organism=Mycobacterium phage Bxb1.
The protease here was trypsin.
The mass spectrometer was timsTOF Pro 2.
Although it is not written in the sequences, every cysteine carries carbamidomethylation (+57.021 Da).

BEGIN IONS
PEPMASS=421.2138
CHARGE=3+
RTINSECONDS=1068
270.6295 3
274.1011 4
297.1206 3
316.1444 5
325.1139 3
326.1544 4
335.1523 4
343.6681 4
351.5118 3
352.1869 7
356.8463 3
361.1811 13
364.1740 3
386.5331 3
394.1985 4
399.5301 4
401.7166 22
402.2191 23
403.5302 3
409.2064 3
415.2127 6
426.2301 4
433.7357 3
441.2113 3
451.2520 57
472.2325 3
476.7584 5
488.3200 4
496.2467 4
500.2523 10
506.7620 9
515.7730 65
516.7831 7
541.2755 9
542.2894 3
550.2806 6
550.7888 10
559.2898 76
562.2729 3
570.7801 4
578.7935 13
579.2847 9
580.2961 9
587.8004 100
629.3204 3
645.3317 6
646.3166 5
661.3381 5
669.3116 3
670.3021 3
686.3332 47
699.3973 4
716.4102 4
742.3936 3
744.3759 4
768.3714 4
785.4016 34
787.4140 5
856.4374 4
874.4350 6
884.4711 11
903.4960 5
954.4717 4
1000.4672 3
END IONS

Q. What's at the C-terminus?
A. Arginine, R.

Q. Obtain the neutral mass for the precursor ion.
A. With 1.00728 as the proton mass, (m/z − 1.00728) × 3 = 1260.620 Da.

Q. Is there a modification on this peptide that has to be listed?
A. Nope.

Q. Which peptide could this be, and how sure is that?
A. SGSEVVWRGER
Reliability: 99%

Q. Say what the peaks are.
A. [(274.1011, "internal GSE"), (343.6681, "y5-NH3 2+"), (352.1869, "y5 2+"), (361.1811, "y3"), (401.7166, "y6 2+"), (415.2127, "precursor-H2O 3+"), (451.2520, "y7 2+"), (500.2523, "y4-NH3"), (506.7620, "y8-H2O 2+"), (515.7730, "y8 2+"), (550.2806, "y9-H2O 2+"), (559.2898, "y9 2+"), (578.7935, "y10-H2O 2+"), (579.2847, "y10-NH3 2+"), (587.8004, "y10 2+"), (686.3332, "y5-NH3"), (785.4016, "y6-NH3"), (884.4711, "y7-NH3")]

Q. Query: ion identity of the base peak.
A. The ion observed at m/z 587.8004 is y10 2+. It represents the last 10 residues (GSEVVWRGER), charge 2+.

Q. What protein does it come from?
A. Head-to-tail stopper (16, Q9B0A5), residues 90 to 100.

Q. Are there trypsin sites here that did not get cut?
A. Missed sites: 1, after R8.

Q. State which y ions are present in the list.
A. y3, y5, y6, y7, y8, y9 and y10.